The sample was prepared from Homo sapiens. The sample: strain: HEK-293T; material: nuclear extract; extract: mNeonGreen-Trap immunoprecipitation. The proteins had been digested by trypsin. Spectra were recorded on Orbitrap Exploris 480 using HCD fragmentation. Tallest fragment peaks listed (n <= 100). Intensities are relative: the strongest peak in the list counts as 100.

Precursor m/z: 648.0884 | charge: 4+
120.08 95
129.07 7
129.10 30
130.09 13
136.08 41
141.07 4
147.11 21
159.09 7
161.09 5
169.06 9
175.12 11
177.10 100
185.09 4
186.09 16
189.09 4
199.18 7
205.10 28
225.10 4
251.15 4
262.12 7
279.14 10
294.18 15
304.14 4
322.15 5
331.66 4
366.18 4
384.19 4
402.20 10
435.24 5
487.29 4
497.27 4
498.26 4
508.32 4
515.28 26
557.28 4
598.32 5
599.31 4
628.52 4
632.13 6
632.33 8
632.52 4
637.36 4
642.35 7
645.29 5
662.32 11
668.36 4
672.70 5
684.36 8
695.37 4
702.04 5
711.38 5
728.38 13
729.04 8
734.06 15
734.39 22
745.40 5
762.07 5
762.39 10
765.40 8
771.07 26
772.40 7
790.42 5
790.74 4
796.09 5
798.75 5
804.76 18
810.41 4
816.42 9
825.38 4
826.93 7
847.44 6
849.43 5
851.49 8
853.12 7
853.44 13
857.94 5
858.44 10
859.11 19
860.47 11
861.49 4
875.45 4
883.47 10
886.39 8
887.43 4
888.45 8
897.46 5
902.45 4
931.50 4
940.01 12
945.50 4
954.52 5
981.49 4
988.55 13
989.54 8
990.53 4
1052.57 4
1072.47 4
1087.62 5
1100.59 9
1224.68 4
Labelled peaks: 147.11 y1 +K; 294.18 y2 +F; 508.32 y4 +TL; 637.36 y5 +E; 851.49 y7 +TL; 988.55 y8 +H; 1087.62 y9 +V; 1224.68 y10 +H; 745.40 y12^2 +HQ; 497.27 y12^3; 826.93 y13^2 +Y; 883.47 y14^2 +L; 940.01 y15^2 +L; 672.70 y16^3 +H; 1100.59 y18^2 +PS; 734.06 y18^3; 205.10 b2 +GF; 262.12 b3 +G; 129.10 y1-H2O; 130.09 y1-NH3; 668.36 y11-NH3^2; 931.50 y15-NH3^2; 177.10 a2; 185.09 int PS; 186.09 int GQ; 225.10 int SH; 251.15 int HL; 304.14 int PSH-H2O; 322.15 int PSH; 435.24 int PSHL; 711.38 int PSHLLY; 120.08 Imm-F; 136.08 Imm-Y; 734.39 y18^3 13C
Sequence: GFGQPSHLLYHQHVHTLETLFK [firm]
Calculated monoisotopic mass: 2588.3288 Da; Precursor error: -1.7 ppm; Protein: Zinc finger protein 319 (ZNF319, Q9P2F9); Precursor neutral mass: 2588.324 Da; Order not shown by the fragments: G1-F2, P5-S6, H11-Q12, T16-L17, T19-L20